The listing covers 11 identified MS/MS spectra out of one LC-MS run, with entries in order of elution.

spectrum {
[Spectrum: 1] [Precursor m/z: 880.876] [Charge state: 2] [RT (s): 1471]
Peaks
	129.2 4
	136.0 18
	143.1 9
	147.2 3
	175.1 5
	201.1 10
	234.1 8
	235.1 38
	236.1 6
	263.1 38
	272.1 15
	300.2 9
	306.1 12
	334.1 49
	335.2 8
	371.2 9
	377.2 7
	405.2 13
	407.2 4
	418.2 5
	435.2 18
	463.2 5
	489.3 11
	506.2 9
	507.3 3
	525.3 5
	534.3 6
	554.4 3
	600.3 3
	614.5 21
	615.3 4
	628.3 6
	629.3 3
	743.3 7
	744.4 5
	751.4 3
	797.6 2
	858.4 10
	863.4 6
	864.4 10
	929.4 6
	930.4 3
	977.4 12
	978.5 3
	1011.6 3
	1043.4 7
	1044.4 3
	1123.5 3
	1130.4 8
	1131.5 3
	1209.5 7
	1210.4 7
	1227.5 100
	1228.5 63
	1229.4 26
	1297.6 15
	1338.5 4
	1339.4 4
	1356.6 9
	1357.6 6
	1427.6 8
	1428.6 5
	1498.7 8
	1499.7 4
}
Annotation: y1 = 147.2; y2 = 234.1; y4 = 525.3; y5 = 628.3; y6 = 743.3; y7 = 858.4; y8 = 929.4; y9 = 1043.4; y10 = 1130.4; y11 = 1227.5; y11 2+ = 614.5; y12 = 1356.6; y13 = 1427.6; y14 = 1498.7; b2 = 263.1; b3 = 334.1; b4 = 405.2; b5 = 534.3; y11-H2O = 1209.5; y12-H2O = 1338.5; a2 = 235.1; a3 = 306.1; a4 = 377.2; a5 = 506.2; imm. Y = 136.0; y5 13C = 629.3; y8 13C = 930.4; y9 13C = 1044.4; y10 13C = 1131.5; y11 13C = 1228.5; y12 13C = 1357.6; y13 13C = 1428.6
Potential peptides:
- VYAAEPSNADDCYQSK	0.90
Taxon: Homo sapiens; Measured neutral mass: 1759.737 Da

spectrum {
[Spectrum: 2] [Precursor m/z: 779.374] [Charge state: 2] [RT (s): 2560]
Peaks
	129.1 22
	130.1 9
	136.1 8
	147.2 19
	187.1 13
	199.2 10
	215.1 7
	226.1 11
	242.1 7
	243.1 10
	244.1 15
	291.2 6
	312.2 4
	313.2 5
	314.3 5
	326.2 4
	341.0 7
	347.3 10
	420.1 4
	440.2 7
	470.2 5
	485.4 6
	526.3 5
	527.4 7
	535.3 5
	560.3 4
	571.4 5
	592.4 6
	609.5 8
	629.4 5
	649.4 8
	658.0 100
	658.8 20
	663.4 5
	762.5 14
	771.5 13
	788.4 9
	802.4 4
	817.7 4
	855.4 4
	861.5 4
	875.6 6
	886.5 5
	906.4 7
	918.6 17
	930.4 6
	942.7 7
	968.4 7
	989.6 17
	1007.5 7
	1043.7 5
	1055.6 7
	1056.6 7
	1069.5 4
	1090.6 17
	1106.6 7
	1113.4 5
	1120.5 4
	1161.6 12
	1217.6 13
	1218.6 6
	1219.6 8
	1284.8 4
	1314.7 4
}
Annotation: y1 = 147.2; y3 = 347.3; y7 = 788.4; y8 = 875.6; y9 = 989.6; y10 = 1120.5; y11 = 1217.6; y11 2+ = 609.5; y12 = 1314.7; y12 2+ = 658.0; b2 = 244.1; y1-H2O = 129.1; y5-NH3 = 571.4; y7-NH3 = 771.5; b2-H2O = 226.1; a3 = 313.2; y11 13C = 1218.6
Potential peptides:
- ENPPMNSPCQITVK	0.90
Taxon: Homo sapiens; Measured neutral mass: 1556.733 Da

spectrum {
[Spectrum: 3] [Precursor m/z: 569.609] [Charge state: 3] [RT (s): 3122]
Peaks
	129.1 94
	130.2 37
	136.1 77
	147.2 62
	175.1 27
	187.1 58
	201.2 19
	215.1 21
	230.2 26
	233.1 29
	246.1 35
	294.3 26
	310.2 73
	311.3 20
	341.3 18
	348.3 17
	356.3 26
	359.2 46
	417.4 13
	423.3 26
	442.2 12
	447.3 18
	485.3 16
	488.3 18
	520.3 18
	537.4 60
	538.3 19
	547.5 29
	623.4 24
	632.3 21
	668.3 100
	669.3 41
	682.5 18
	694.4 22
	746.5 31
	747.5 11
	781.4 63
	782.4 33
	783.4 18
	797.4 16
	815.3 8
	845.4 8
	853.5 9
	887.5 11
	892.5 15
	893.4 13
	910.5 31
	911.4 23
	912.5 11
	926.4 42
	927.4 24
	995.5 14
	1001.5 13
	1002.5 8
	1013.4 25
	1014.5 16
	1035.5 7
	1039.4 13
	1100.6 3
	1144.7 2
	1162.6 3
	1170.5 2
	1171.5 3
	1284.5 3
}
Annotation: y1 = 147.2; y2 = 310.2; y3 = 423.3; y4 = 537.4; y5 = 668.3; y6 = 781.4; y7 = 910.5; y8 = 1013.4; b2 = 230.2; b3 = 359.2; b5 = 623.4; b6 = 694.4; b7 = 797.4; b8 = 926.4; b9 = 1039.4; b10 = 1170.5; b11 = 1284.5; y1-H2O = 129.1; y7-H2O = 892.5; y8-H2O = 995.5; b9 2+ or y4-NH3 = 520.3; imm. Y = 136.1; y4 13C = 538.3; y5 13C = 669.3; y6 13C = 782.4; y7 13C = 911.4; b8 13C = 927.4; y8 13C = 1014.5
Potential peptides:
- TKEYTACELMNIYK	0.90
Taxon: Homo sapiens; Measured neutral mass: 1705.805 Da

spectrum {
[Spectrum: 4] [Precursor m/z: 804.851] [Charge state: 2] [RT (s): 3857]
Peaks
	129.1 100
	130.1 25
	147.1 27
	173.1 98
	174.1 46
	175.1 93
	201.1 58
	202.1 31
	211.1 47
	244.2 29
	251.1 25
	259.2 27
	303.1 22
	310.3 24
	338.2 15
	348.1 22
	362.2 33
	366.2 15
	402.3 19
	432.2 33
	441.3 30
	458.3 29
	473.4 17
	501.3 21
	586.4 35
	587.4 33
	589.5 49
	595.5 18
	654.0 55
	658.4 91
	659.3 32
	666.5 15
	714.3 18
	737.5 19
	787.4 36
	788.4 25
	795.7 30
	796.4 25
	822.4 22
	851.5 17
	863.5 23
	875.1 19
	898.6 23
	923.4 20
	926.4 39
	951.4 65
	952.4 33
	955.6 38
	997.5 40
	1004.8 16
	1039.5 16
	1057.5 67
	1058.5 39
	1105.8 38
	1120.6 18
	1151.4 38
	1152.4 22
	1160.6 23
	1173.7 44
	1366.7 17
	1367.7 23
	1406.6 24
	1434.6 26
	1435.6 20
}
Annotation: y1 = 175.1; y3 = 458.3; y5 = 658.4; y6 = 787.4; y9 2+ = 589.5; y10 2+ = 654.0; y11 = 1435.6; b2 = 303.1; b3 = 432.2; b6 = 822.4; b7 = 951.4; b9 = 1151.4; b11 = 1434.6; y3-NH3 = 441.3; y9-NH3 = 1160.6; a7 = 923.4; a11 = 1406.6; p-H2O 2+ = 795.7; y5 13C = 659.3; b7 13C = 952.4; b9 13C = 1152.4
Potential peptides:
- [+42.0106]-MEEYAREPCPWR	0.90
Measured neutral mass: 1607.687 Da

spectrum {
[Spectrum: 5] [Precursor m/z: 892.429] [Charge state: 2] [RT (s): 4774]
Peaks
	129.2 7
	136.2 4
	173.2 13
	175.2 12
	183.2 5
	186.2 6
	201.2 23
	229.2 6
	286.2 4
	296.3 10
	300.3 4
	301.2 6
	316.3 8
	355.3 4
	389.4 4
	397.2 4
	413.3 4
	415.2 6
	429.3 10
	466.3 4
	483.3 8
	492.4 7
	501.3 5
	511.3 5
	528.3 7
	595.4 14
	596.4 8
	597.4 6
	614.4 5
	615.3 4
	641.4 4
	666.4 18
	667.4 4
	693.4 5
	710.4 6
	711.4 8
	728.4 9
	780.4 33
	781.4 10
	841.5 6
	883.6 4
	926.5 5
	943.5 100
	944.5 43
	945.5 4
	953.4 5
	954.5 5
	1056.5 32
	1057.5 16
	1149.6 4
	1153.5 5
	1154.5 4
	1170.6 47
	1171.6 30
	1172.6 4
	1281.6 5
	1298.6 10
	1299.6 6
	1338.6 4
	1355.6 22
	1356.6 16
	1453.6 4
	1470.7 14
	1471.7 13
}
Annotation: y1 = 175.2; y3 = 389.4; y4 = 492.4; y5 = 595.4; y6 = 666.4; y7 = 780.4; y8 = 943.5; y9 = 1056.5; y10 = 1170.6; y11 = 1298.6; y12 = 1355.6; y13 = 1470.7; b2 = 201.2; b4 = 429.3; b6 = 614.4; b7 = 728.4; b8 = 841.5; y8-NH3 = 926.5; y10-NH3 = 1153.5; y11-NH3 = 1281.6; y12-NH3 = 1338.6; y13-NH3 = 1453.6; b2-H2O = 183.2; b3-H2O = 296.3; b7-H2O = 710.4; b7-NH3 = 711.4; a2 = 173.2; a3 = 286.2; p-H2O 2+ = 883.6; imm. Y = 136.2; y6 13C = 667.4; y7 13C = 781.4; y8 13C = 944.5; y9 13C = 1057.5; y10-NH3 13C = 1154.5; y10 13C = 1171.6; y11 13C = 1299.6; y12 13C = 1356.6; y13 13C = 1471.7
Potential peptides:
- LSLDGQNIYNACCTLR	0.90
Taxon: Homo sapiens; Measured neutral mass: 1782.843 Da

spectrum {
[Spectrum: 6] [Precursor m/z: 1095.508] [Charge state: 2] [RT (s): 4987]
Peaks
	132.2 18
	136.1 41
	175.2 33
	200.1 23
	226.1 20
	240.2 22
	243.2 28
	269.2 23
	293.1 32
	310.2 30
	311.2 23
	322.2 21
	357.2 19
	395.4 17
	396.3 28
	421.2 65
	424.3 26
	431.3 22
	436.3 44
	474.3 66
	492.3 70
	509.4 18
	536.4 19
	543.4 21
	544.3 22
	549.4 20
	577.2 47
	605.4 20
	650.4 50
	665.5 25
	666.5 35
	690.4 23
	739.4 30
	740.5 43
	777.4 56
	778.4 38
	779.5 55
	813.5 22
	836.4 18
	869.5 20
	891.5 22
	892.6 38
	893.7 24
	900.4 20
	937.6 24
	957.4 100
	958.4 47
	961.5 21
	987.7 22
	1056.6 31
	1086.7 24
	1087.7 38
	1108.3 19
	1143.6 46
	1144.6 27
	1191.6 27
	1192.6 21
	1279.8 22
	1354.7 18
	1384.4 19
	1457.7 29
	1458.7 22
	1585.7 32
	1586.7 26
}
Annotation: y4 = 474.3; y5 = 577.2; y6 = 690.4; y7 = 777.4; y9 = 961.5; y11 = 1191.6; y12 = 1354.7; y13 = 1457.7; y14 = 1585.7; b2 = 293.1; b3 = 421.2; b4 = 492.3; b5 = 605.4; b7 = 836.4; p-H2O 2+ = 1086.7; y11 13C = 1192.6; y13 13C = 1458.7; y14 13C = 1586.7
Potential peptides:
- YEQAIQCYTEAISLCPTEK	0.90
Taxon: Homo sapiens; Measured neutral mass: 2189.001 Da

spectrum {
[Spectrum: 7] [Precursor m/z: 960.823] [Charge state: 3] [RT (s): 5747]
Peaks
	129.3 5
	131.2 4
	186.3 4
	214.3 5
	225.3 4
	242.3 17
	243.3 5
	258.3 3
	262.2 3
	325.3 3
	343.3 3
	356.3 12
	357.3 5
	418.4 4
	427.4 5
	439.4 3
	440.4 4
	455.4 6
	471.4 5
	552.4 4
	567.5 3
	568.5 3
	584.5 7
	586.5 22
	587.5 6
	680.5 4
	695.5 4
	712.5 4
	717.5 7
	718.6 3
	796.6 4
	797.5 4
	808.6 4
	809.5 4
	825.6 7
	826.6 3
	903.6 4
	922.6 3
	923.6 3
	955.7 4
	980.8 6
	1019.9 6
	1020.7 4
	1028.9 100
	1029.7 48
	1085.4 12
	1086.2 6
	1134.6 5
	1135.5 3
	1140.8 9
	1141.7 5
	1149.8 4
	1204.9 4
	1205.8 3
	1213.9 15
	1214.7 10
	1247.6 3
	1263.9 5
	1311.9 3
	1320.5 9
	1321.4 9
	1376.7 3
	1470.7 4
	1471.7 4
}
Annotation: y2 = 262.2; y4 = 418.4; y6 = 586.5; y7 = 717.5; y9 = 903.6; y19 2+ = 1028.9; y20 2+ = 1085.4; y22 2+ = 1213.9; y24 2+ = 1320.5; b2 = 242.3; b3 = 356.3; b4 = 455.4; b5 = 584.5; b6 = 712.5; b7 = 825.6; b8 = 922.6; y1-H2O = 129.3; y3-H2O = 343.3; y5-H2O = 471.4; b2-NH3 = 225.3; b5-NH3 = 567.5; b6-NH3 = 695.5; a2 = 214.3; a4 = 427.4; a7 = 797.5; y6 13C = 587.5; y7 13C = 718.6; b7 13C = 826.6
Potential peptides:
- LQNVEQLPPDEIKELCQSVMPAGVDK	0.90
Taxon: Homo sapiens; Measured neutral mass: 2879.447 Da

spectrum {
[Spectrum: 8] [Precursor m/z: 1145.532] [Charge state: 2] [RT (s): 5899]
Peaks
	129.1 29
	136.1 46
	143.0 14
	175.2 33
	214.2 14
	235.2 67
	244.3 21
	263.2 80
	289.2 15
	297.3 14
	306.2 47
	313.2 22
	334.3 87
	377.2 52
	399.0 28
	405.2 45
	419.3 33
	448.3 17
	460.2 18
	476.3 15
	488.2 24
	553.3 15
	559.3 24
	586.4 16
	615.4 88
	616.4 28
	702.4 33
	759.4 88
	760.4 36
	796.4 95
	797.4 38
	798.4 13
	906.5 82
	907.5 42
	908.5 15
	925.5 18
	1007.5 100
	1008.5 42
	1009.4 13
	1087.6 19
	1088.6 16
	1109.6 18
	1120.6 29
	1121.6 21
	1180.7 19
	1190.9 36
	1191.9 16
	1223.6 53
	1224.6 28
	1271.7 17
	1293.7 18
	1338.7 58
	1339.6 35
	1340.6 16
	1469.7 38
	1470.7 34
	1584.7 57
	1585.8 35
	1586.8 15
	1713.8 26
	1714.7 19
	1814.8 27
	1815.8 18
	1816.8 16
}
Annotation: y1 = 175.2; y3 = 419.3; y5 = 615.4; y6 = 702.4; y7 = 759.4; y8 = 906.5; y9 = 1007.5; y10 = 1120.6; y11 = 1223.6; y12 = 1338.7; y13 = 1469.7; y14 = 1584.7; y15 = 1713.8; y16 = 1814.8; b2 = 263.2; b3 = 334.3; b4 = 405.2; b5 = 476.3; y2-NH3 = 289.2; b6-H2O = 559.3; a2 = 235.2; a4 = 377.2; a5 = 448.3; y2 or a3 = 306.2; imm. Y = 136.1; y5 13C = 616.4; y7 13C = 760.4; y8 13C = 907.5; y9 13C = 1008.5; y10 13C = 1121.6; y11 13C = 1224.6; y12 13C = 1339.6; y13 13C = 1470.7; y14 13C = 1585.8; y15 13C = 1714.7; y16 13C = 1815.8
Potential peptides:
- VYAAATEDMDCLTFGSPVLMR	0.90
Taxon: Homo sapiens; Measured neutral mass: 2289.049 Da

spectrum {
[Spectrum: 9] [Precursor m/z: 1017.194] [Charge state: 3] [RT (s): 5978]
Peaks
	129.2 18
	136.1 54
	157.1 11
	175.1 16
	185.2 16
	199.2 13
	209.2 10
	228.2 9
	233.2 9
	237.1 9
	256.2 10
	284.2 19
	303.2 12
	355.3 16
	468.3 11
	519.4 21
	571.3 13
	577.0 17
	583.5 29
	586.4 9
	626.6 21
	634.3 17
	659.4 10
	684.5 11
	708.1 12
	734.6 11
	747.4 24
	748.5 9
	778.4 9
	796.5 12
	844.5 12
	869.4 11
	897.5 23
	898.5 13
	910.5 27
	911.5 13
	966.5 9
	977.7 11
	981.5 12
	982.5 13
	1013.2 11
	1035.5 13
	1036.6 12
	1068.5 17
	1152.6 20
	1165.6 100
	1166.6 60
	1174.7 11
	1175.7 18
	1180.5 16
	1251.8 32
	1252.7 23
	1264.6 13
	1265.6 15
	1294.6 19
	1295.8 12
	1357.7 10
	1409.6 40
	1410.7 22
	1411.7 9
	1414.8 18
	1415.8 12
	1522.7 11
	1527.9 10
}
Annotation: y1 = 175.1; y2 = 303.2; y5 = 634.3; y6 = 747.4; y7 = 910.5; y8 = 981.5; y9 = 1068.5; y10 = 1165.6; y10 2+ = 583.5; y11 = 1294.6; y12 = 1409.6; y13 = 1522.7; b3 = 284.2; b4 = 355.3; b5 = 468.3; b6 = 571.3; b7 = 684.5; b10 = 966.5; b12 = 1152.6; b12 2+ = 577.0; b13 = 1251.8; b13 2+ = 626.6; b14 = 1414.8; b14 2+ = 708.1; b15 = 1527.9; y1-H2O = 157.1; y21-H2O 2+ = 1174.7; a3 = 256.2; y4 or b11 2+ = 519.4; b9 or b17-H2O 2+ = 869.4; imm. Y = 136.1; y6 13C = 748.5; y7 13C = 911.5; y10 13C = 1166.6; b13 13C = 1252.7; y11 13C = 1295.8; y12 13C = 1410.7; b14 13C = 1415.8
Potential peptides:
- VALALCLGKPADVYLIDEPSAYLDSEQR	0.90
Taxon: Homo sapiens; Measured neutral mass: 3048.560 Da

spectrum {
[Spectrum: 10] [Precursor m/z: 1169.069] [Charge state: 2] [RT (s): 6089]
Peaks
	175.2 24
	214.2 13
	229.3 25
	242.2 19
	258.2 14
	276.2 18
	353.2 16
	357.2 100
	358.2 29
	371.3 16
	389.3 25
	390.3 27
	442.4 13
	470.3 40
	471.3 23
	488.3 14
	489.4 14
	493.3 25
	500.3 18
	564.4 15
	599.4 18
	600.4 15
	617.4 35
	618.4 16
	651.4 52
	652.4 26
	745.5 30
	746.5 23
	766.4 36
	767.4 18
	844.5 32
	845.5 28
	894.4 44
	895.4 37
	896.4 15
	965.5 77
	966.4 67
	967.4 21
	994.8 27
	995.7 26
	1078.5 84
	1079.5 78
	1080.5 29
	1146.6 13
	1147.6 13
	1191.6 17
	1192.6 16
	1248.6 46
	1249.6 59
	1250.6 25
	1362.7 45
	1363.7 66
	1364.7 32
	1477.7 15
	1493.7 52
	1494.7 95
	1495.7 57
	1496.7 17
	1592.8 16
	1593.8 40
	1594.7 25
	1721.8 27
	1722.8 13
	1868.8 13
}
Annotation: y1 = 175.2; y3 = 390.3; y4 = 493.3; y5 = 564.4; y6 = 651.4; y7 = 766.4; y8 = 894.4; y9 = 965.5; y10 = 1078.5; y11 = 1191.6; y12 = 1248.6; y13 = 1362.7; y14 = 1493.7; y15 = 1592.8; b2 = 229.3; b3 = 357.2; b4 = 470.3; b5 = 617.4; b6 = 745.5; b7 = 844.5; b10 = 1146.6; b5-H2O = 599.4; a4 = 442.4; b3 13C = 358.2; b5 13C = 618.4; y6 13C = 652.4; y7 13C = 767.4
Potential peptides:
- VEQLFQVMNGILAQDSACSQR	0.90
Taxon: Homo sapiens; Measured neutral mass: 2336.123 Da

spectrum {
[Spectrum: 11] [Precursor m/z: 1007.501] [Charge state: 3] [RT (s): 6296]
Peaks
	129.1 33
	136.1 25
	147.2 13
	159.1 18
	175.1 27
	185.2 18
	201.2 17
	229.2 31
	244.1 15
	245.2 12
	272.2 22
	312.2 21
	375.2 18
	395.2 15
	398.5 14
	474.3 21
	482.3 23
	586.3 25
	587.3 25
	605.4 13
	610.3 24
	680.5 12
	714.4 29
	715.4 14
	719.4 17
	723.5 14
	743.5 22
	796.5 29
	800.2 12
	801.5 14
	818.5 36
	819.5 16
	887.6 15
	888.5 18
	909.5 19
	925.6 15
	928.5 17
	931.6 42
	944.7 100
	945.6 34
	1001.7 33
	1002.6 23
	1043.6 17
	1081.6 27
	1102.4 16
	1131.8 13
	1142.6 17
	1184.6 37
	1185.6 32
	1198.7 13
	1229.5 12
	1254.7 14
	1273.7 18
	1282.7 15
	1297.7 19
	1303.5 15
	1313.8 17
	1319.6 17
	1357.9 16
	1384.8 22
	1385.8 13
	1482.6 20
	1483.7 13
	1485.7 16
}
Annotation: y1 = 175.1; y2 = 312.2; y4 = 482.3; y5 = 610.3; y6 = 723.5; y7 = 909.5; y9 = 1081.6; y10 = 1184.6; y11 = 1297.7; y12 = 1384.8; y13 = 1485.7; y13 2+ = 743.5; y20 2+ = 1102.4; y24 2+ = 1313.8; b4 = 395.2; b6 = 605.4; b7 = 719.4; b8 = 818.5; b9 = 931.6; b11 = 1131.8; y21-H2O 2+ = 1142.6; b5-H2O = 474.3; b8-NH3 = 801.5; p-H2O 3+ = 1001.7; imm. W = 159.1; b8 13C = 819.5; y10 13C = 1185.6; y12 13C = 1385.8
Potential peptides:
- HGLSPLNVIAEDGTMTSLCGDWLQGLHR	0.90
Taxon: Homo sapiens; Measured neutral mass: 3019.481 Da

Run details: The sample was sourced from Homo sapiens. Conditions of this sample: strain: HEK; material: cell lysate; extract: GFP-Trap immunoprecipitation, on-bead trypsin/LysC digest; time: 2 days after transfection. The protease here was trypsin. Which instrument and fragmentation? Orbitrap Fusion and HCD. Low-resolution MS/MS; allow 0.5 m/z on fragment masses.